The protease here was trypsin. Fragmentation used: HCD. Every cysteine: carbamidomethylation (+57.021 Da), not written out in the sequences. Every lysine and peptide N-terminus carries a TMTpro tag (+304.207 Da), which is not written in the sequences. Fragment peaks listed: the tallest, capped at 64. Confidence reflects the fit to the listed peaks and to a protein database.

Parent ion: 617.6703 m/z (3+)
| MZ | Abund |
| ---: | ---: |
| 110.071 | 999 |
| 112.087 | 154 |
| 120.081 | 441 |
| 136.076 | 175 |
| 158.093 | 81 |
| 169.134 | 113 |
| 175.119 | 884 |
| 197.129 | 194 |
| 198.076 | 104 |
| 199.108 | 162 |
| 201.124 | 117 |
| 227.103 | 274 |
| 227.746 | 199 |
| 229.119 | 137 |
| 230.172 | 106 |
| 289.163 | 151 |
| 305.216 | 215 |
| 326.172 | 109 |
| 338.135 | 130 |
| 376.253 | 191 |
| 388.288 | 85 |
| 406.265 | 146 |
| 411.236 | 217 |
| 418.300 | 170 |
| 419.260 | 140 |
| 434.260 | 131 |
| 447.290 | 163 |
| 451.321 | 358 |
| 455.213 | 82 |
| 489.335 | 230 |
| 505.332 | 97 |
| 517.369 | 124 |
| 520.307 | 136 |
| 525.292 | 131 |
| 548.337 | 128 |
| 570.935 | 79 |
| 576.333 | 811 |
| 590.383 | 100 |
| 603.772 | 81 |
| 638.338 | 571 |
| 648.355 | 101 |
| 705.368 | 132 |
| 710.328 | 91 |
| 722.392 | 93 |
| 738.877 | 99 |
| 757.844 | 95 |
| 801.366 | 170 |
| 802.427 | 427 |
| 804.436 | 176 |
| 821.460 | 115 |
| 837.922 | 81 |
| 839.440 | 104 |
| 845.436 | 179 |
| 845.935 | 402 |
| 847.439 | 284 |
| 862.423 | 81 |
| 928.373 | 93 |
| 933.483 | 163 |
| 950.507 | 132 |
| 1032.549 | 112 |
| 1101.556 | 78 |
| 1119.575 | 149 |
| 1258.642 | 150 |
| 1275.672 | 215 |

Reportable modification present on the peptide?
No, none.

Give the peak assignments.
{"y1 +R": 175.119, "y5": 722.392, "y6 +V": 821.460, "y6 2+": 411.236, "y7 +E": 950.507, "y8 2+ +V": 525.292, "y10 +PE": 1275.672, "y10 2+": 638.338, "b1 +A": 376.253, "b2 +A": 447.290, "b3 +E": 576.333, "b5 +PE": 802.427, "b9": 1258.642, "y1-NH3": 158.093, "y5-NH3": 705.368, "y6-NH3": 804.436, "y7-NH3": 933.483, "y8-NH3": 1032.549, "a3": 548.337, "internal EP-CO": 199.108, "internal EV-CO": 201.124, "internal EP": 227.103, "internal EV": 229.119, "internal PEV": 326.172, "internal EPEV": 455.213, "Imm-R-NH3": 112.087, "Imm-Y": 136.076, "tag ion": 305.216}

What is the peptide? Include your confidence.
AAEPEVEVEVYRR
Match confidence: near certain, 99%

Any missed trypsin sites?
Yes, 1: after R12.